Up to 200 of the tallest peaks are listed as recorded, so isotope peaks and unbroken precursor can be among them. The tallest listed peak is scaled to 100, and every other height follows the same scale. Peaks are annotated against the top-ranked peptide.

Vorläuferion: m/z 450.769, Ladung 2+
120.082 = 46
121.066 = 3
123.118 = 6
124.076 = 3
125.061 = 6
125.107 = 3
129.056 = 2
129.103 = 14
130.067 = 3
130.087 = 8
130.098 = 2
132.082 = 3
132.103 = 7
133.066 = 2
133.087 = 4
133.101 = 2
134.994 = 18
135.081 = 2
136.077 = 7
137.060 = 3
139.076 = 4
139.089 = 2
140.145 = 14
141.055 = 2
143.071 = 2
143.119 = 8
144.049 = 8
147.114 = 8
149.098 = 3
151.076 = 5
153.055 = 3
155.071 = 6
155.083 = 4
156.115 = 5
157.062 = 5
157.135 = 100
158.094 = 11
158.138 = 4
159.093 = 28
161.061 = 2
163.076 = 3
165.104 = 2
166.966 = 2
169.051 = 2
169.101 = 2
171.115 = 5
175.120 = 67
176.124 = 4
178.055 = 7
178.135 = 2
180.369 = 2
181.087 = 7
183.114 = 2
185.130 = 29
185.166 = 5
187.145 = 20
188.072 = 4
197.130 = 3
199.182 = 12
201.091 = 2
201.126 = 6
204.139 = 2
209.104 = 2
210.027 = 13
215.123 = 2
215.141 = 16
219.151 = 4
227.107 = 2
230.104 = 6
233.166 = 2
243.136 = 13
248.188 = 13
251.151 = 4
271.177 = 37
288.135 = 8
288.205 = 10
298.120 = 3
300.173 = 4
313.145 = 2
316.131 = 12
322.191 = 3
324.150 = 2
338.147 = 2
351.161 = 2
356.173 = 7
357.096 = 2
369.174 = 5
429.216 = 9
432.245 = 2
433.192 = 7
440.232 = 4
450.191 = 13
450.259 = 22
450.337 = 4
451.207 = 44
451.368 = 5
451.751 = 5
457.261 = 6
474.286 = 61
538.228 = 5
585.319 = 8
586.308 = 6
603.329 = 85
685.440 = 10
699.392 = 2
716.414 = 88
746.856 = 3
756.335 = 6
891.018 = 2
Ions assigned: 157.135: a2, 716.414: y5, 603.329: y4, 175.120: y1, 474.286: y3, 271.177: y2-NH3, 185.130: b2, 159.093: imm(W), 215.141: int(IE-CO), 243.136: int(IE), 316.131: int(EW), 158.094: y1-NH3, 288.205: y2, 429.216: int(IEW), 585.319: y4-H2O, 288.135: int(EW-CO), 457.261: y3-NH3, 586.308: y4-NH3, 176.124: y1+i, 300.173: int(WI), 158.138: a2+i, 298.120: int(EW-H2O), 699.392: y5-NH3
Hits:
  ALIEWIR (98%)
PTMs: none | Calculated monoisotopic mass: 899.5229 Da | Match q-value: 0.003 | Protein: Carboxypeptidase D (CPD, O75976) | Neutral mass: 899.523 Da | Residues the ladder does not order: A1-L2

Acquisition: Species sampled: Homo sapiens. Experimental condition: strain: Jurkat clone E6-1; material: cells; medium: RPMI-1640 with 10% FBS. The proteins had been digested by trypsin. Mass spectrometer used: Q Exactive. Peaks come from MaxQuant's processed lists, in which most multiply charged fragments are given as 1+.